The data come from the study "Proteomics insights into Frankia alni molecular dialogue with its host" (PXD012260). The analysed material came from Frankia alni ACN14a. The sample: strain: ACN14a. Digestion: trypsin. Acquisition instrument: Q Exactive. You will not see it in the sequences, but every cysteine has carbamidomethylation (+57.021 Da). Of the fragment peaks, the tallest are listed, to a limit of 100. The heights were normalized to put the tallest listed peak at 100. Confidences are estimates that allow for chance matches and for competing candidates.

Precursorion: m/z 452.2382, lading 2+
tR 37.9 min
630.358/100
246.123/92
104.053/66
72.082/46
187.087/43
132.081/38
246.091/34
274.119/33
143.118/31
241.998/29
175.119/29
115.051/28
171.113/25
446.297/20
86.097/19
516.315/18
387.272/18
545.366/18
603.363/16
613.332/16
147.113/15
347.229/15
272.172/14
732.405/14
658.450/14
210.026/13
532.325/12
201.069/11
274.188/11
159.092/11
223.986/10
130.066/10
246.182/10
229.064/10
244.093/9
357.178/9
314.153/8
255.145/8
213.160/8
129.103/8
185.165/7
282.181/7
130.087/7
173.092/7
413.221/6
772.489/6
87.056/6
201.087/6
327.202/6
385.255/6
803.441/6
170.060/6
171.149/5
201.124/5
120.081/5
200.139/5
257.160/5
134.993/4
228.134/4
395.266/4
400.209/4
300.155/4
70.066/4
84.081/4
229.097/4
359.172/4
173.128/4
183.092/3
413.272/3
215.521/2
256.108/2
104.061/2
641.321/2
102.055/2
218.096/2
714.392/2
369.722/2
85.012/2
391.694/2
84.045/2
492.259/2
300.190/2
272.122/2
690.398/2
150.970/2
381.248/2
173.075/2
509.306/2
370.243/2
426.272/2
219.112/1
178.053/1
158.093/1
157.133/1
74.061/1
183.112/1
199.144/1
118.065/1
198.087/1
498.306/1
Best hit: SWNELVR
Est. probability: 0.99
Formula: C40H62N12O12
Precursor error: +0.9 ppm
Explained intensity: 37%
Bond coverage: 5 of 6
Precursor neutral mass: 902.462 Da
Peak labels:
- 72.082: immonium V
- 84.045: immonium E-H2O
- 86.097: immonium L/I
- 87.056: immonium N
- 102.055: immonium E
- 158.093: y1-NH3
- 159.092: immonium W
- 175.119: y1
- 246.123: a2
- 256.108: b2-H2O
- 257.160: y2-NH3
- 274.119: b2
- 274.188: y2
- 357.178: internal-NEL
- 370.243: y3-NH3
- 387.272: y3
- 400.209: y6-NH3²⁺
- 498.306: y4-H2O
- 516.315: y4
- 613.332: y5-NH3
- 630.358: y5
Likely interfering peptide: MNIVVTVK, 2+, precursor 452.27. Ions: y1 147.113, b2 246.091, y2 246.182, y3 347.229, y4 446.297, y5 545.366, y6 658.450, y7 772.489